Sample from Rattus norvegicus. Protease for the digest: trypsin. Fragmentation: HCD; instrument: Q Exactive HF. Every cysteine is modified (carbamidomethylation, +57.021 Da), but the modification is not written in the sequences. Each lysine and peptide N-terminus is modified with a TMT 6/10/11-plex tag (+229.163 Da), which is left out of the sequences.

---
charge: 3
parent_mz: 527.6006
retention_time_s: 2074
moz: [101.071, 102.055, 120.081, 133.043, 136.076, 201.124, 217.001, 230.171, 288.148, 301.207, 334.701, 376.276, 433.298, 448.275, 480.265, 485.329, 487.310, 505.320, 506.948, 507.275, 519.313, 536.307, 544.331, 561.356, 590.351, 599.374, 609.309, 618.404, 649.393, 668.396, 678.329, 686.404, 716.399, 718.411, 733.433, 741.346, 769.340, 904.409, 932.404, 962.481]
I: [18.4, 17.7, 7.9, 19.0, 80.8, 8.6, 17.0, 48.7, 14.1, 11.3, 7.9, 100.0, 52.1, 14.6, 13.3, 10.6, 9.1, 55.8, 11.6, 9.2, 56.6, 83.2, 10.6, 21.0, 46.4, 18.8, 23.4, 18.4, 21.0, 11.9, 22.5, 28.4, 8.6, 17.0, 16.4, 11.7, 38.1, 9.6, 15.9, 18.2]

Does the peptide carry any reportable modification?
No, none.

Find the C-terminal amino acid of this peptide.
Lysine, written K.

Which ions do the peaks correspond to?
y1 = 376.28, y2 = 536.31, y3 = 649.39, b2 = 480.27, b3 = 609.31, b4 = 769.34, b5 = 932.40, a4 = 741.35, a5 = 904.41, immonium E = 102.06, immonium C(cam) = 133.04, immonium Y = 136.08, whole tag = 230.17

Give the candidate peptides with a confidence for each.
SYECYICK
Probability correct: 99%
Also possible: nothing close